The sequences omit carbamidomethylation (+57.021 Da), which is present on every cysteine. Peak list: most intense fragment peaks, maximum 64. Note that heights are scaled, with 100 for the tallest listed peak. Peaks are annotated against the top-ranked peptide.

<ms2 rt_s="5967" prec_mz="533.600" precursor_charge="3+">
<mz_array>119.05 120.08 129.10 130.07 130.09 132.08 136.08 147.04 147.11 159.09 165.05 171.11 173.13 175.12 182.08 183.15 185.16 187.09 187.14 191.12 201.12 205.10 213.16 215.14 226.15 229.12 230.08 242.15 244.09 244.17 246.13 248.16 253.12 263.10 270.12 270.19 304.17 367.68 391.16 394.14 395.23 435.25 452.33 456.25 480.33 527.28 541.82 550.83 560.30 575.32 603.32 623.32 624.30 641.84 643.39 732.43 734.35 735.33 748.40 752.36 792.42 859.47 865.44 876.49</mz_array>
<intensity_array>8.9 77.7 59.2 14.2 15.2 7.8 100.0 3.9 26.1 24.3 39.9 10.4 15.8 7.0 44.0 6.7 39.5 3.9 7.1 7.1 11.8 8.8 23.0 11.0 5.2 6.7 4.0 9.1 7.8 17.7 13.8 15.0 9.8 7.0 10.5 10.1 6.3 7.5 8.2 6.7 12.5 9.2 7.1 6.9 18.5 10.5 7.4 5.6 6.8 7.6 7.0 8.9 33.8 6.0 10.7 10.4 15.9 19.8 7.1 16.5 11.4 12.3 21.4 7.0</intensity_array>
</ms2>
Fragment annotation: 147.11 = y1 +K | 248.16 = y2 +T | 395.23 = y3 +F | 624.30 = y6 +GGD | 752.36 = y7 +Q | 865.44 = y8 +I | 213.16 = b2 +VI | 456.25 = b4 +QD | 603.32 = b5 +F | 734.35 = b6 +M | 129.10 = y1-18 | 130.09 = y1-17 | 735.33 = y7-17 | 367.68 = y7-18(2+) | 185.16 = a2 | 230.08 = GGD internal | 391.16 = QDF internal | 394.14 = DFM internal | 120.08 = Imm-F
Best match: VIQDFMIQGGDFTK, probability 99%
Intensity explained: 42% | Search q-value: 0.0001 | Protein match: Peptidyl-prolyl cis-trans isomerase (NEMVEDRAFT_v1g191841, A7SNV5) | Position in protein: 79-92 | Taxon: Nematostella vectensis | Neutral mass: 1597.778 Da | Stretches of unproven order: V1-I2, Q3-D4, G9-D11

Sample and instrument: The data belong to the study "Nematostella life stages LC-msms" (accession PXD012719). Sample organism: Nematostella vectensis. Digested with trypsin. Peptides were fragmented with HCD and the spectra were recorded on Q Exactive.